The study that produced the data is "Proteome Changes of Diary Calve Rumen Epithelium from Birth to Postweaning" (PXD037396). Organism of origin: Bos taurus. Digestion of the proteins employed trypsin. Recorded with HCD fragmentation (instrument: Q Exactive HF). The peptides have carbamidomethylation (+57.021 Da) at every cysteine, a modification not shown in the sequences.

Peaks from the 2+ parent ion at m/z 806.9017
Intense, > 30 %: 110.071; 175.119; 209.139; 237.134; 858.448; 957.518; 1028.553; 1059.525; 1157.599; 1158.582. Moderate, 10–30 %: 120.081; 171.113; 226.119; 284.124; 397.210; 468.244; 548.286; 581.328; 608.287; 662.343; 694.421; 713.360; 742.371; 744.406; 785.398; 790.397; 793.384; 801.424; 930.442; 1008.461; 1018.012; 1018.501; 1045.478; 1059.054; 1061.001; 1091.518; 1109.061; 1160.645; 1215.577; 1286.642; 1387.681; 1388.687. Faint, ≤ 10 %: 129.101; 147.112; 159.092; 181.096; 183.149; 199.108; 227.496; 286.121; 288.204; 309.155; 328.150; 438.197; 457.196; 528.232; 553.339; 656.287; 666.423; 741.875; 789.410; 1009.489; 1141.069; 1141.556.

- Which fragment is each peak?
  175.119	y1 +R
288.204	y2 +L
744.406	y6
801.424	y7 +G
858.448	y8 +G
957.518	y9 +V
1028.553	y10 +A
1157.599	y11 +E
1286.642	y12 +E
1387.681	y13 +T
226.119	b3 +AGP
656.287	b7
309.155	b4-H2O
438.197	b5-H2O
286.121	GPM internal
328.150	PTE internal
528.232	PTEEA internal
1388.687	y13 isotope

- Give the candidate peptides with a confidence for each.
  AGPTEEAVGGPMEVLR
Match probability: 0.99

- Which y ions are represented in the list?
  y1, y2, y6, y7, y8, y9, y10, y11, y12 and y13.